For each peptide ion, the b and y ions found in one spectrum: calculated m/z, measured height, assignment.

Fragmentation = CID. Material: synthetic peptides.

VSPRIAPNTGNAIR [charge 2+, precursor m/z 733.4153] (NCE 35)
284.160|1.5 b3
288.203|3.3 y2
359.240|4.5 y3
361.221|1.6 b7++
373.201|2.9 y7++
418.243|7.4 b8++
440.262|23.2 b4
457.246|6.0 y9++
473.283|4.9 y4
497.277|10.5 b10++
530.305|9.3 y5
553.346|11.9 b5
554.299|8.1 b11++
589.817|26.3 b12++
591.839|6.2 y11++
624.383|33.8 b6
631.352|87.7 y6
640.365|53.2 y12++
646.359|9.2 b13++
683.881|18.9 y13++
721.436|1.3 b7
745.395|9.9 y7
835.478|8.9 b8
842.448|100.0 y8
913.485|79.2 y9
936.526|5.1 b9
993.548|7.3 b10
1026.569|72.5 y10
1107.591|10.2 b11
1178.628|18.0 b12
1182.670|1.0 y11
1279.723|0.4 y12
1291.712|57.5 b13

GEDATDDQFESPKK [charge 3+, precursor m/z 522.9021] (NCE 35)
187.071|6.8 b2
230.150|0.4 y4++
275.208|0.1 y2
294.671|0.1 y5++
302.098|3.0 b3
368.205|0.2 y6++
372.261|0.2 y3
373.135|1.9 b4
432.235|0.9 y7++
459.293|0.7 y4
474.183|0.9 b5
489.748|1.5 y8++
547.262|3.9 y9++
588.335|0.4 y5
589.210|0.5 b6
597.786|12.8 y10++
633.304|12.6 y11++
690.818|100.0 y12++
710.797|0.2 b13++
735.404|0.3 y6
755.339|0.7 y13++
832.296|0.2 b8
863.462|0.2 y7
978.489|0.1 y8
979.364|0.1 b9
1108.406|0.1 b10
1195.439|0.1 b11

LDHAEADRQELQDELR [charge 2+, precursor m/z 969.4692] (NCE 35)
288.203|2.5 y2
366.177|0.6 b3
417.246|7.3 y3
437.214|0.7 b4
515.762|0.2 y8++
532.273|0.6 y4
566.257|0.9 b5
583.265|0.3 b10++
593.812|5.3 y9++
637.294|0.7 b6
651.326|0.3 y10++
660.331|0.9 y5
686.844|2.8 y11++
703.837|0.9 b12++
751.366|0.8 y12++
752.321|6.5 b7
761.350|1.5 b13++
773.415|3.8 y6
786.884|1.1 y13++
825.871|2.0 b14++
855.414|100.0 y14++
882.413|1.4 b15++
902.458|1.8 y7
908.422|1.4 b8
912.927|0.1 y15++
1030.516|2.4 y8
1036.481|0.8 b9
1165.523|2.7 b10
1186.617|8.1 y9
1278.607|0.7 b11
1301.644|0.1 y10
1372.682|0.5 y11
1406.666|0.9 b12
1521.693|10.4 b13
1650.735|2.6 b14
1763.819|1.9 b15

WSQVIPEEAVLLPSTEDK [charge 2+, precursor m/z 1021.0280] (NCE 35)
391.182|1.0 y3
402.177|2.3 b3
492.230|1.1 y4
501.246|5.9 b4
501.279|5.9 y9++
579.262|2.3 y5
601.319|0.5 y11++
614.330|17.4 b5
676.315|31.1 y6
711.382|1.6 b6
714.367|1.6 y13++
789.399|17.9 y7
840.425|3.3 b7
884.472|3.6 y16++
902.483|10.3 y8
969.468|4.7 b8
1001.551|9.1 y9
1040.505|2.2 b9
1072.589|4.8 y10
1139.573|6.7 b10
1201.631|2.1 y11
1252.657|12.1 b11
1330.674|1.9 y12
1365.741|24.4 b12
1427.726|100.0 y13
1462.794|0.7 b13
1540.810|7.7 y14
1549.826|0.7 b14
1639.879|2.2 y15
1767.938|0.3 y16
1779.916|0.4 b16
1854.969|0.2 y17
1894.943|0.7 b17

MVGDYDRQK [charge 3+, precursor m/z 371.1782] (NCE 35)
138.089|0.1 y2++
147.113|0.2 y1
216.140|1.6 y3++
231.116|9.3 b2
273.653|0.1 y4++
275.171|0.1 y2
288.138|0.1 b3
355.185|27.8 y5++
403.165|1.6 b4
412.698|0.6 y6++
419.182|0.1 b7++
431.272|0.7 y3
441.209|100.0 y7++
483.211|0.3 b8++
490.743|60.7 y8++
546.299|0.1 y4
566.228|0.1 b5
681.255|0.4 b6
709.363|0.1 y5
837.356|0.1 b7
881.411|0.1 y7

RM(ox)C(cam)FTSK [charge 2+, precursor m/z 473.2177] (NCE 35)
147.113|3.6 y1
234.145|5.5 y2
304.144|1.0 b2
306.125|0.7 b4++
321.649|0.4 y5++
335.193|3.6 y3
356.649|1.3 b5++
395.167|2.0 y6++
400.165|1.6 b6++
464.174|100.0 b3
482.261|1.1 y4
611.243|4.0 b4
642.292|0.9 y5
712.291|11.6 b5
789.327|1.1 y6
799.323|13.8 b6

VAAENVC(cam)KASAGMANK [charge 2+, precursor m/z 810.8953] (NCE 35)
242.150|1.9 b3
261.156|7.5 y2
332.193|12.4 y3
371.193|4.1 b4
375.184|2.3 y8++
436.718|0.7 b8++
439.232|2.4 y9++
463.233|8.0 y4
472.237|0.8 b9++
485.235|15.5 b5
519.247|2.4 y10++
520.255|21.4 y5
551.271|0.3 b11++
584.304|21.4 b6
591.292|24.9 y6
625.803|32.4 y12++
645.302|6.0 b13++
678.324|45.2 y7
690.324|26.3 y13++
725.842|80.2 y14++
737.842|6.9 b15++
744.334|10.2 b7
749.361|52.6 y8
761.361|41.7 y15++
872.429|7.9 b8
877.456|26.4 y9
943.467|25.8 b9
1030.499|22.5 b10
1037.487|100.0 y10
1101.536|24.1 b11
1136.555|31.7 y11
1158.557|8.4 b12
1250.598|25.4 y12
1289.598|13.6 b13
1360.635|14.7 b14
1379.641|4.4 y13
1450.678|5.1 y14
1474.678|7.6 b15

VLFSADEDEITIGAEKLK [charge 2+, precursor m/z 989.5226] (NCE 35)
360.228|2.6 b3
388.292|8.6 y3
447.260|5.6 b4
517.334|11.4 y4
518.297|5.9 b5
551.329|2.4 y10++
588.372|8.7 y5
608.843|2.2 y11++
633.324|11.4 b6
645.393|89.7 y6
673.364|10.0 y12++
730.878|5.1 y13++
758.477|41.8 y7
762.367|12.9 b7
766.396|16.4 y14++
809.912|41.3 y15++
859.525|97.5 y8
877.394|23.8 b8
883.446|100.0 y16++
916.470|14.0 b17++
939.988|24.3 y17++
972.609|61.8 y9
1006.436|15.5 b9
1101.651|52.5 y10
1119.520|26.0 b10
1216.678|39.5 y11
1220.568|11.0 b11
1333.652|6.2 b12
1345.721|40.6 y12
1390.674|3.7 b13
1460.748|54.4 y13
1461.711|11.0 b14
1531.785|22.9 y14
1590.753|4.5 b15
1618.817|27.8 y15
1718.848|0.5 b16
1765.885|17.5 y16
1831.932|8.9 b17

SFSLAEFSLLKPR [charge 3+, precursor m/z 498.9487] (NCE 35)
175.119|0.1 y1
200.637|0.1 y3++
235.108|10.6 b2
257.179|0.1 y4++
272.172|0.3 y2
313.721|0.1 y5++
322.140|1.4 b3
357.237|0.6 y6++
400.267|0.3 y3
430.771|1.6 y7++
435.224|0.6 b4
495.293|0.3 y8++
506.261|0.1 b5
513.351|0.2 y4
530.811|7.8 y9++
587.353|5.0 y10++
612.337|0.1 b11++
626.435|0.2 y5
630.869|100.0 y11++
635.304|0.1 b6
704.403|0.7 y12++
713.467|0.1 y6
782.372|0.1 b7
860.535|0.1 y7
869.404|0.1 b8
982.488|0.1 b9
989.578|0.1 y8

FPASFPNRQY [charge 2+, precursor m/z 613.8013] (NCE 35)
182.081|1.9 y1
245.128|9.4 b2
310.140|0.4 y2
316.166|9.9 b3
339.172|1.6 y5++
403.198|10.5 b4
412.706|2.3 y6++
456.222|0.8 y7++
459.235|0.6 b8++
466.241|3.0 y3
491.741|1.4 y8++
523.264|17.2 b9++
540.267|56.0 y9++
550.266|18.2 b5
580.284|4.1 y4
647.319|0.3 b6
677.337|100.0 y5
761.362|1.4 b7
824.405|26.0 y6
911.437|26.9 y7
917.463|4.3 b8
982.474|21.8 y8
1045.521|4.5 b9
1079.527|1.4 y9

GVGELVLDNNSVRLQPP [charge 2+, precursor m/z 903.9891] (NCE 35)
341.182|1.4 y3
454.266|0.5 y4
456.245|3.1 b5
555.314|1.7 b6
610.367|6.5 y5
668.398|8.0 b7
676.370|2.5 y12++
677.360|7.9 b13++
709.436|2.2 y6
733.902|6.3 b14++
783.425|4.3 b8
796.468|10.8 y7
797.433|7.7 y14++
797.931|59.9 b15++
825.944|3.8 y15++
846.457|67.1 b16++
875.478|18.0 y16++
897.468|1.6 b9
1011.511|3.4 b10
1024.553|2.4 y9
1098.543|0.5 b11
1139.580|3.2 y10
1197.611|6.2 b12
1252.664|4.2 y11
1353.712|5.0 b13
1464.817|0.8 y13
1466.796|5.5 b14
1594.855|100.0 b15